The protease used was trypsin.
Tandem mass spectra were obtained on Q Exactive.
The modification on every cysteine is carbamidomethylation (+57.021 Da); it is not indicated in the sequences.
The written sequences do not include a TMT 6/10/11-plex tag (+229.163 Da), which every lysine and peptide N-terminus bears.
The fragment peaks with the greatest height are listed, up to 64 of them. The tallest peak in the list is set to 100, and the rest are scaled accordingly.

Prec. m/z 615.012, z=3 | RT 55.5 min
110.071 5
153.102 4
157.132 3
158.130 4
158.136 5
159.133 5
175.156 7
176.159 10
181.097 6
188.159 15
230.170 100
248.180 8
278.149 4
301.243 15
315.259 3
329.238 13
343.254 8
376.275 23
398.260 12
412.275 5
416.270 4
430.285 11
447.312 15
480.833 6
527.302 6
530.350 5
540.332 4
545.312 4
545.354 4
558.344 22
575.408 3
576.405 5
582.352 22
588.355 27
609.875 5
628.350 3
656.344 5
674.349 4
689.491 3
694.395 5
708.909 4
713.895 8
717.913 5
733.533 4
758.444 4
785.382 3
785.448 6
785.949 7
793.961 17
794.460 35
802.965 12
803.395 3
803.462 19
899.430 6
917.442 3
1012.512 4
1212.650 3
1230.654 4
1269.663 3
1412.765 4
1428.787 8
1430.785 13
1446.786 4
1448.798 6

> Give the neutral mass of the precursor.
The m/z less the proton mass (1.00728), all multiplied by 3, is 1842.014 Da.

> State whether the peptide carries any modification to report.
Yes, report phosphorylation on S2.

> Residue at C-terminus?
Residue: lysine (K).

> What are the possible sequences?
1) VS[+79.9663]EEENLKK | 99%

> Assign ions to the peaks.
230.170: whole tag, 376.275: y1, 582.352: prec-H3PO4+++, 301.243: a1, 329.238: b1, 398.260: b2-H3PO4, 899.430: b6-H3PO4, 527.302: b3-H3PO4, 480.833: y4++, 609.875: y6++, 656.344: b4-H3PO4, 708.909: y8-H3PO4++, 545.354: y5++, 1012.512: b7-H3PO4, 733.533: y2, 785.382: b5-H3PO4

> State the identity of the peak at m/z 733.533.
Identity of m/z 733.533: y2 - the last 2 residues (KK), charge 1+.

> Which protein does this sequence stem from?
RRP15-like protein (RRP15, Q9Y3B9), residues 10 to 18.